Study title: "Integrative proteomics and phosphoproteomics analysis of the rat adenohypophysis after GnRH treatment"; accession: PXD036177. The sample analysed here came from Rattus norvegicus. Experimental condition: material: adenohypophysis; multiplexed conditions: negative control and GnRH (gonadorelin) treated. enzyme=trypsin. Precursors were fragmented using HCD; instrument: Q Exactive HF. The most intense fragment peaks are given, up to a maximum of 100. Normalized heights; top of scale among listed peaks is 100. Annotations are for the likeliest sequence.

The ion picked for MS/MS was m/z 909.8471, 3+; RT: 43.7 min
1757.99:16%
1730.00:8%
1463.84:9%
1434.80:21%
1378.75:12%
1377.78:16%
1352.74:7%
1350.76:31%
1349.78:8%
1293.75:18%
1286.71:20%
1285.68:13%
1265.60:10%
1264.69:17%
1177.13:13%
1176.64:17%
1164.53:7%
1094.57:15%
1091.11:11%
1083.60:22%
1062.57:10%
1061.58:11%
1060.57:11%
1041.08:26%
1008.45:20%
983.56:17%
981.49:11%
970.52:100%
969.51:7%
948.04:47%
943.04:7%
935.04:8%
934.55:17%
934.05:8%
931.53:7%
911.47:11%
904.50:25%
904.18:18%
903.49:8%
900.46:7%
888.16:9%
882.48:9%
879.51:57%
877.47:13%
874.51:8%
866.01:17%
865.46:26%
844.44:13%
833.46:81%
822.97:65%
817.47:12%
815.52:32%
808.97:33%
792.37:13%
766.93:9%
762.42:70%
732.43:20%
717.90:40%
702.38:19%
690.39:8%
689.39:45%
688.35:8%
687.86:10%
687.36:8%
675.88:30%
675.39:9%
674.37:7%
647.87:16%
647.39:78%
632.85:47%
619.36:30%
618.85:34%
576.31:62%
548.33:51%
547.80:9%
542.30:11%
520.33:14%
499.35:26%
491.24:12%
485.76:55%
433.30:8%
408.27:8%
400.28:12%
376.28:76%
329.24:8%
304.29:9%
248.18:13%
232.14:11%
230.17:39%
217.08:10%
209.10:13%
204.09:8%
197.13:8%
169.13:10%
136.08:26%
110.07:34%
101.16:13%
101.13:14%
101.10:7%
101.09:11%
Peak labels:
376.28 → y1
548.33 → y3
647.39 → y4
762.42 → y5
833.46 → y6
970.52 → y7
485.76 → y7^2
1083.60 → y8
542.30 → y8^2
1293.75 → y10
1350.76 → y11
675.88 → y11^2
1463.84 → y12
732.43 → y12^2
817.47 → y14^2
844.44 → b5
981.49 → b6
1094.57 → b7
547.80 → b7^2
576.31 → b8^2
1264.69 → b9
632.85 → b9^2
1377.78 → b10
689.39 → b10^2
1434.80 → b11
717.90 → b11^2
822.97 → b13^2
879.51 → b14^2
948.04 → b15^2
983.56 → b16^2
1041.08 → b17^2
1176.64 → b20^2
808.97 → y14-NH3^2
1730.00 → y15-NH3
934.05 → y16-NH3^2
1349.78 → a10
904.18 → p-NH3^3
209.10 → int. HA
110.07 → imm(H)
230.17 → cleaved tag
934.55 → y16-NH3^2 iso1
Proposed sequence: [+229.1629]-RAEEEHLGILGPLIHADVGDK[+229.1629] [confident, 99%]
Modified residues: a TMT 6/10/11-plex tag on the N-terminus and a TMT 6/10/11-plex tag on K21; Calculated mass: 2726.5121 Da; Backbone bonds with an ion: 14 of 20; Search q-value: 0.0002; Residues whose order the peaks leave open: R1-E5, P12-L13, G19-D20